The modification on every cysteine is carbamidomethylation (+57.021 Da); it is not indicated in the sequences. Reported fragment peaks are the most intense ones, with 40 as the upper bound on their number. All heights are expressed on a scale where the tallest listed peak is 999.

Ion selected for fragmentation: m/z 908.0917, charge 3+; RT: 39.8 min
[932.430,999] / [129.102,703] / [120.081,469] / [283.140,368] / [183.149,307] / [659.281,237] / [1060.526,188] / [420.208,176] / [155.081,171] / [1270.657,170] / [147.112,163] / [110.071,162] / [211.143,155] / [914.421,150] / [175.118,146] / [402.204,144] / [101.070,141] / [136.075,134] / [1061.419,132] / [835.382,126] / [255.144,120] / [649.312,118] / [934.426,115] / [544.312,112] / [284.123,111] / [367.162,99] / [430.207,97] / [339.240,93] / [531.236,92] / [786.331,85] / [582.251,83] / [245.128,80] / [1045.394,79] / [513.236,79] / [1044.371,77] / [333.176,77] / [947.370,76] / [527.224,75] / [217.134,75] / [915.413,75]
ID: PGQFNDCQNMLFPIKPGETQSGEK (0.99)
Modified residues: only the fixed ones
Elemental formula: C117H180N32O39S2
Monoisotopic mass: 2721.2527 Da
Share of listed intensity explained: 84%
Bond coverage: 14 of 23
Observed mass: 2721.253 Da
Order not shown by the fragments: P1-G2, N5-D6, C7-Q8, M10-F12, P13-I14, G17-E18, T19-Q20, G22-E23
Labelled peaks:
immonium Q	101.070
immonium F	120.081
y1-H2O	129.102
y1	147.112
b2	155.081
internal PI-CO	183.149
internal PI	211.143
internal FP-CO	217.134
internal FP	245.128
a3	255.144
b3	283.140
internal PGE	284.123
y3	333.176
internal PIK	339.240
y4-H2O	402.204
y4	420.208
b4	430.207
b5-NH3	527.224
y5-NH3	531.236
y6	649.312
b6	659.281
y8	835.382
y9-H2O	914.421
y9-NH3	915.413
y9	932.430
b8	947.370
b9-NH3	1044.371
y10	1060.526
b9	1061.419
y12	1270.657

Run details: Experimental condition: run type: standard. The method of fragmentation was HCD. The peptides are synthetic standards.